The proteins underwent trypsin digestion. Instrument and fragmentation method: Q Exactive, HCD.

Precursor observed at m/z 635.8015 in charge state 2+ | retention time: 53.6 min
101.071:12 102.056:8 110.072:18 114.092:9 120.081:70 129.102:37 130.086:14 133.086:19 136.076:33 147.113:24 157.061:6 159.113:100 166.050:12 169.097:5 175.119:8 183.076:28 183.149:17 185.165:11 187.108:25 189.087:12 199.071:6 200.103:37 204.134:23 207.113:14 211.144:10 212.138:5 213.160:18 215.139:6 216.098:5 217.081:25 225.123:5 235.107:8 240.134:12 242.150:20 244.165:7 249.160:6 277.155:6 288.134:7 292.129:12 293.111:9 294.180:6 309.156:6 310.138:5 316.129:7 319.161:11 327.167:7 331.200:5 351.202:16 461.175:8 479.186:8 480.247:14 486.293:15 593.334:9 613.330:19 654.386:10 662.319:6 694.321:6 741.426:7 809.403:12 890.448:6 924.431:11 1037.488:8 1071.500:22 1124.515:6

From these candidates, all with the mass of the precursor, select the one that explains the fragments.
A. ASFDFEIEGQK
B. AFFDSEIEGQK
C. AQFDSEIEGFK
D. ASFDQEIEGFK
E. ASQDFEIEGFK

Answer: C (AQFDSEIEGFK). b and y ions with a match: 1 for A, 1 for B, 9 for C, 5 for D and 5 for E.

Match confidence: very strong
Fragment annotation: y1 at 147.113; y2 at 294.180; y3 at 351.202; y4 at 480.247; y5 at 593.334; y7 at 809.403; y8 at 924.431; y9 at 1071.500; b2 at 200.103; y1-H2O at 129.102; y1-NH3 at 130.086; y2-NH3 at 277.155; b2-NH3 at 183.076; immonium Q at 101.071; immonium E at 102.056; immonium F at 120.081